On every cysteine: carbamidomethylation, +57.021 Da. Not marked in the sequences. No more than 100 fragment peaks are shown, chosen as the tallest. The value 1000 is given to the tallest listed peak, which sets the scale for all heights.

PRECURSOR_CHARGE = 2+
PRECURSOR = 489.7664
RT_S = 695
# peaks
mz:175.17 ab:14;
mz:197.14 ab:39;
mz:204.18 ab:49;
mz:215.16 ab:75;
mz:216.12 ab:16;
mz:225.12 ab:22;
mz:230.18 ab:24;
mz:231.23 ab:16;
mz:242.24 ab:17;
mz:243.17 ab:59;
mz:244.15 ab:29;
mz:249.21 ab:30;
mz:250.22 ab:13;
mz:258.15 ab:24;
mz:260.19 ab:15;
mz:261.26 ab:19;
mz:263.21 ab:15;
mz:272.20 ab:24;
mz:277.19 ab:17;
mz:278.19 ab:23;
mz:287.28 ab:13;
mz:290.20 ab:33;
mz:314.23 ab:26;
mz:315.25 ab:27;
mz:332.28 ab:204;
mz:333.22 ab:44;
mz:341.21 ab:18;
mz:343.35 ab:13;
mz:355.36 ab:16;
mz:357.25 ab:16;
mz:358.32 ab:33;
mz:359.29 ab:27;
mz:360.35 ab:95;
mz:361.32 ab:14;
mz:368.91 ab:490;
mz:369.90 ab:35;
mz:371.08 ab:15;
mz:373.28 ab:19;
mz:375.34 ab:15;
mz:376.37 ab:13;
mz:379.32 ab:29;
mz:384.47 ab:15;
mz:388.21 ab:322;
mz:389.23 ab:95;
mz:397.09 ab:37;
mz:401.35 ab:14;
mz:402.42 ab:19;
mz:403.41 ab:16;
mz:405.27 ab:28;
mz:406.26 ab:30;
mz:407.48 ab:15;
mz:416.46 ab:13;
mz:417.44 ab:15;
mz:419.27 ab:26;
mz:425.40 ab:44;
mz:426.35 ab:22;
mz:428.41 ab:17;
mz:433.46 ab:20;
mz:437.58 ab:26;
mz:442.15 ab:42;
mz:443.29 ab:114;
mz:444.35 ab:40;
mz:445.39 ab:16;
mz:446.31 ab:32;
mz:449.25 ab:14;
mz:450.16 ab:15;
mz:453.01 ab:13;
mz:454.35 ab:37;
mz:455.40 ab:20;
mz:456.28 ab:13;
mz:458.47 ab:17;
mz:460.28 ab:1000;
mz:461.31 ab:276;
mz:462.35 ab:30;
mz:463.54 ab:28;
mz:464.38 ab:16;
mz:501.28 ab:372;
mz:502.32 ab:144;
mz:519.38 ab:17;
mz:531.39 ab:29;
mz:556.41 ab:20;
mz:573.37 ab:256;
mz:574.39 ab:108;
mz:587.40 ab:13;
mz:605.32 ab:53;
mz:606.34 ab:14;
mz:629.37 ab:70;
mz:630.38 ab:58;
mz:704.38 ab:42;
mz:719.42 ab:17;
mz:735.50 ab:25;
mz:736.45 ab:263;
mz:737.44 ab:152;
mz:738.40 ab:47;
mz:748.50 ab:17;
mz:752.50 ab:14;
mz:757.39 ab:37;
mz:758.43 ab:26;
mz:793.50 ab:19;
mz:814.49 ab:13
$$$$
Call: EIYIQQGK
Confidence: high
Other candidates: none close
Mods: none
Formula: C44H71N11O14
Precursor mass error: +0.1 ppm
Bonds covered: 5 of 7
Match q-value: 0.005
Fragment assignments: 460.28 = y4 | 368.91 = y6²⁺ | 501.28 = b4-H2O | 388.21 = b3-H2O | 461.31 = y4 isotope | 736.45 = y6 | 573.37 = y5 | 332.28 = y3 | 737.44 = y6 isotope | 502.32 = b4-H2O isotope | 443.29 = y4-NH3 | 574.39 = y5 isotope | 389.23 = b3-H2O isotope | 215.16 = a2 | 629.37 = b5-H2O | 243.17 = b2 | 204.18 = y2 | 444.35 = y4-NH3 isotope | 757.39 = b6-H2O | 406.26 = b3 | 315.25 = y3-NH3 | 314.23 = y3-H2O | 225.12 = b2-H2O

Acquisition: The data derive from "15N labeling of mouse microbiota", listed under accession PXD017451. Sample details: organism: Mus musculus gut microbiota; material: stool; treatment: 15N-labelled diet; mixture: labelled sample plus unlabelled day 0 reference. Digestion protease: trypsin. MS/MS on LTQ Orbitrap Elite, fragmentation by CID. The fragment scans are low resolution (about ±0.5 m/z).